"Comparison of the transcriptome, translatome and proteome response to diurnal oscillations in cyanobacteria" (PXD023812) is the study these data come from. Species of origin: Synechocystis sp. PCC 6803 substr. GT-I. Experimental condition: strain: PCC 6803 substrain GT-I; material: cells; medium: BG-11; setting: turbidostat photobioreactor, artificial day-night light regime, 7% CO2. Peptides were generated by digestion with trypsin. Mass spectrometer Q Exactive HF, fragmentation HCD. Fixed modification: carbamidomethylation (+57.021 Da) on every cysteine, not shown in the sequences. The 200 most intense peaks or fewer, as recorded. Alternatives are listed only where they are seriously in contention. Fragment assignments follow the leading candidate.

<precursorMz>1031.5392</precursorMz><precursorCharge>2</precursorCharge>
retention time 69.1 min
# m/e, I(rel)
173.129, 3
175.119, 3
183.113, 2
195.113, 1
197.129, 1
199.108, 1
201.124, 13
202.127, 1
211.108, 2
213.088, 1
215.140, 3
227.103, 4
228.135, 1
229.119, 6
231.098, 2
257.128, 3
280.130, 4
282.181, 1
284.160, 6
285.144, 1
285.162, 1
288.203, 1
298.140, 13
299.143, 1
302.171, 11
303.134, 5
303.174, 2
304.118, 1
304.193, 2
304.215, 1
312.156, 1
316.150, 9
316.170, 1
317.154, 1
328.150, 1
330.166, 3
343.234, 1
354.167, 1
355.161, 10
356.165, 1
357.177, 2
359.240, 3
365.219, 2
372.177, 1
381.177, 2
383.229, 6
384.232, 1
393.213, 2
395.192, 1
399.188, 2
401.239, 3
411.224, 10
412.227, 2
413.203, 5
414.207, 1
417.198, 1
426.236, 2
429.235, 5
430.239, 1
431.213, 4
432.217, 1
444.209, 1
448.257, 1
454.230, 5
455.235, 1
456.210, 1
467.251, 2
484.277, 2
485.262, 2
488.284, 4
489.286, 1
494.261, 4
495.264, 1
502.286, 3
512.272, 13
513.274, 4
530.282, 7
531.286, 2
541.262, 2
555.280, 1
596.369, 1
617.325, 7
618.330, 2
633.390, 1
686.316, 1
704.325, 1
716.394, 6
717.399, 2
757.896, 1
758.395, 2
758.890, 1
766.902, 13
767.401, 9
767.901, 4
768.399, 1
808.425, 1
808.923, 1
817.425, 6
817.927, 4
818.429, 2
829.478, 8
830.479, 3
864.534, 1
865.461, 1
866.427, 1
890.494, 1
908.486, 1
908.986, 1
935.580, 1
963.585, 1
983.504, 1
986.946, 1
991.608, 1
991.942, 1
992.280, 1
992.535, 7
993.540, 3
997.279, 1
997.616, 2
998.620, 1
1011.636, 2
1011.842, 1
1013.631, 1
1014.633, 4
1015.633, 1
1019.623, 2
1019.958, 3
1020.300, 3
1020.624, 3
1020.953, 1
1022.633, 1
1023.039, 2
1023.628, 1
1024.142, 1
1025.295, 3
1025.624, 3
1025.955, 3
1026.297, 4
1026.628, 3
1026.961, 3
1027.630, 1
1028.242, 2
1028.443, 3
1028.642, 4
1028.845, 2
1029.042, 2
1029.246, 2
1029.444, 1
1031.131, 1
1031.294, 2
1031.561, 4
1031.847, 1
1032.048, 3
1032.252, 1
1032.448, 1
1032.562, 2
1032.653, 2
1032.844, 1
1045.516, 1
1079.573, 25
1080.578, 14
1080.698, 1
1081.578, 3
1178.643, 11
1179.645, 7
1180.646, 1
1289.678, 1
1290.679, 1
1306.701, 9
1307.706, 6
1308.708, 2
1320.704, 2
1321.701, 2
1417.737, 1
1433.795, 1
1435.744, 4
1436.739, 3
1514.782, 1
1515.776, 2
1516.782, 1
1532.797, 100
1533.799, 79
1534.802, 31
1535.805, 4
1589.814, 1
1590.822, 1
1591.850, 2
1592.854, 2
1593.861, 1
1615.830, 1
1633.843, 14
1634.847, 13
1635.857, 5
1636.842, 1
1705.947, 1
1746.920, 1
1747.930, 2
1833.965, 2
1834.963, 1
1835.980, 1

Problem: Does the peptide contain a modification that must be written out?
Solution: No, none.

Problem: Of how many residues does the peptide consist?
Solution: 18 residues in total.

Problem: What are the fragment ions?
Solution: 175.119: y1 | 197.129: internal-LT-18 | 199.108: internal-TP | 201.124: a2 | 202.127: a2 iso1 | 211.108: b2-18 | 215.140: internal-LT | 227.103: internal-PE | 228.135: internal-QV | 229.119: b2 | 284.160: internal-SLT-18 | 285.162: internal-SLT-18 iso1 | 288.203: y2 | 298.140: b3-18 | 299.143: b3-18 iso1 | 302.171: internal-SLT | 303.174: internal-SLT iso1 | 316.150: b3 | 317.154: b3 iso1 | 328.150: internal-TPE | 355.161: internal-PEQ | 356.165: internal-PEQ iso1 | 357.177: internal-EQV | 359.240: y3 | 401.239: a4 | 411.224: b4-18 | 412.227: b4-18 iso1 | 429.235: b4 | 430.239: b4 iso1 | 444.209: internal-EQVS | 454.230: internal-PEQV | 455.235: internal-PEQV iso1 | 456.210: internal-TPEQ | 488.284: y4 | 489.286: y4 iso1 | 502.286: a5 | 512.272: b5-18 | 513.274: b5-18 iso1 | 530.282: b5 | 531.286: b5 iso1 | 541.262: internal-PEQVS | 617.325: y5 | 618.330: y5 iso1 | 704.325: internal-PEQVSY | 716.394: y6 | 717.399: y6 iso1 | 757.896: y13-18^2 | 758.395: y13-17^2 | 758.890: y13-17^2 iso1 | 766.902: y13^2 | 767.401: y13^2 iso1 | 767.901: y13^2 iso2 | 768.399: y13^2 iso3 | 808.425: y14-18^2 | 808.923: y14-18^2 iso1 | 817.425: y14^2 | 817.927: y14^2 iso1 | 818.429: y14^2 iso2 | 829.478: y7 | 830.479: y7 iso1 | 865.461: y15-17^2 | 866.427: b8-18 | 908.486: y16-18^2 | 908.986: y16-18^2 iso1 | 983.504: b9 | 992.535: y8 | 993.540: y8 iso1 | 1079.573: y9 | 1080.578: y9 iso1 | 1081.578: y9 iso2 | 1178.643: y10 | 1179.645: y10 iso1 | 1180.646: y10 iso2 | 1289.678: y11-17 | 1290.679: y11-17 iso1 | 1306.701: y11 | 1307.706: y11 iso1 | 1308.708: y11 iso2 | 1417.737: y12-18 | 1435.744: y12 | 1436.739: y12 iso1 | 1514.782: y13-18 | 1515.776: y13-17 | 1516.782: y13-17 iso1 | 1532.797: y13 | 1533.799: y13 iso1 | 1534.802: y13 iso2 | 1535.805: y13 iso3 | 1615.830: y14-18 | 1633.843: y14 | 1634.847: y14 iso1 | 1635.857: y14 iso2 | 1746.920: y15 | 1747.930: y15 iso1 | 1833.965: y16 | 1834.963: y16 iso1 | 1835.980: y16 iso2

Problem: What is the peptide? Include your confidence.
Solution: EVSLTPEQVSYLVEEAIR
How sure: very strong

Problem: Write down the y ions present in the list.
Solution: y1, y2, y3, y4, y5, y6, y7, y8, y9, y10, y11, y12, y13, y14, y15 and y16.

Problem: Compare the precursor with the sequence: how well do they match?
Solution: The theoretical value, m/z 1031.5388, yields a relative error of +0.4 ppm.

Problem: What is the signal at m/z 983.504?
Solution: At m/z 983.504: b9, corresponding to the first 9 residues (EVSLTPEQV), charge 1+.

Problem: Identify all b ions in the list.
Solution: b2, b3, b4, b5 and b9.